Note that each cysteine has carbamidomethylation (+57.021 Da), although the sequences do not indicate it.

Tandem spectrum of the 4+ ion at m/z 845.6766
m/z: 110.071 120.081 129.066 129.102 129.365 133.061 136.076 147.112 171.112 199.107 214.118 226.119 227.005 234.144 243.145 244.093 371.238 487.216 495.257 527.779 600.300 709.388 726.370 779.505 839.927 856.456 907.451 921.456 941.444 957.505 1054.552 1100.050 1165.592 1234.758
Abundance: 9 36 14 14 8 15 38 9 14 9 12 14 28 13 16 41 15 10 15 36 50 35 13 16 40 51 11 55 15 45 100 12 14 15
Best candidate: NKEDLPDELIFHINYLGADQPTFTLNFSK - 90%
Chemical formula: C155H231N37O48
Error: +0.0 ppm
Share of listed intensity explained: 81%
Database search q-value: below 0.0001
Protein: Glutamate decarboxylase (LeGAD2, B1Q3F1)
Residues: 292-320
Protein's organism: Solanum lycopersicum
Neutral mass: 3378.677 Da
Labelled peaks:
m/z 147.112: y1 +K
m/z 234.144: y2 +S
m/z 495.257: y4 +NF
m/z 709.388: y6 +TL
m/z 856.456: y7 +F
m/z 957.505: y8 +T
m/z 1054.552: y9 +P
m/z 527.779: y9^2+
m/z 243.145: b2 +NK
m/z 487.216: b4 +ED
m/z 600.300: b5 +L
m/z 839.927: b14^2+
m/z 921.456: b15^2+ +Y
m/z 129.102: y1-H2O
m/z 1165.592: y10-NH3
m/z 226.119: b2-NH3
m/z 129.066: int(GA)
m/z 171.112: int(LG)
m/z 199.107: int(PT)
m/z 244.093: int(DQ)
m/z 110.071: Imm-H
m/z 120.081: Imm-F
m/z 136.076: Imm-Y

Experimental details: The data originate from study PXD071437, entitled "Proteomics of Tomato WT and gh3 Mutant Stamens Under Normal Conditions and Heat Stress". Species: Solanum lycopersicum. Sample details: strain: Micro-Tom; material: stamens from 10 mm floral buds. The proteins had been digested by trypsin. Source instrument: Q Exactive.